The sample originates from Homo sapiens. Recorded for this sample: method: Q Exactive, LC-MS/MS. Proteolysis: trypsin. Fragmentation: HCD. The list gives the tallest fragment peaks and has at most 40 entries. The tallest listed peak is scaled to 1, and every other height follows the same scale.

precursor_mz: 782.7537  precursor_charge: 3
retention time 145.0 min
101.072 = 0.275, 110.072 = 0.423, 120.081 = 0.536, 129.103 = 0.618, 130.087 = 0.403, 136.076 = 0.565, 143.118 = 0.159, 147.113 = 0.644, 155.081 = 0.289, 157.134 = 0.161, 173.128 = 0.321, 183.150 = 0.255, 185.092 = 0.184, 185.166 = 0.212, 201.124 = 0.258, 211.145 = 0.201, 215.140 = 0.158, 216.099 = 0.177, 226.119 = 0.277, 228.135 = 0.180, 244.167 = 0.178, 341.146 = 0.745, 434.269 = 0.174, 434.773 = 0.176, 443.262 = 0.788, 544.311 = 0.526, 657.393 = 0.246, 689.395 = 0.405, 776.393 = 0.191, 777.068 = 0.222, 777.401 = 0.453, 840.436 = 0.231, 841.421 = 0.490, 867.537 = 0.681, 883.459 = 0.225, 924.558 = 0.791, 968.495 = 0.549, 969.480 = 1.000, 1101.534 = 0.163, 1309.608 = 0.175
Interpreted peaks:
147.113 y1 +K
443.262 y4 +PQA
544.311 y5 +T
657.393 y6 +I
867.537 y8 +PL
434.269 y8 2+
924.558 y9 +G
689.395 y14 2+
228.135 b2 +NL
841.421 b8
969.480 b9 +Q
1309.608 b13
129.103 y1-H2O
130.087 y1-NH3
201.124 y2-NH3
777.068 prec-NH3 3+
155.081 internal PG
183.150 internal PL-CO
211.145 internal PL
215.140 internal IT
226.119 internal QP
341.146 internal DQP
101.072 immonium Q
434.773 y8 2+ iso1
777.401 prec-NH3 3+ iso1
Call: NLRVN[Deamidated]AGDQPGADLGPLITPQAK
Confidence: weak
Other possibilities: NLRVNAGDQ[Deamidated]PGADLGPLITPQAK (very weak); N[Deamidated]LRVNAGDQPGADLGPLITPQAK (very weak)
The site of the modification is ambiguous.
From protein: Methylmalonate-semialdehyde/malonate-semialdehyde dehydrogenase [acylating], mitochondrial (ALDH6A1, Q02252)
Species: Homo sapiens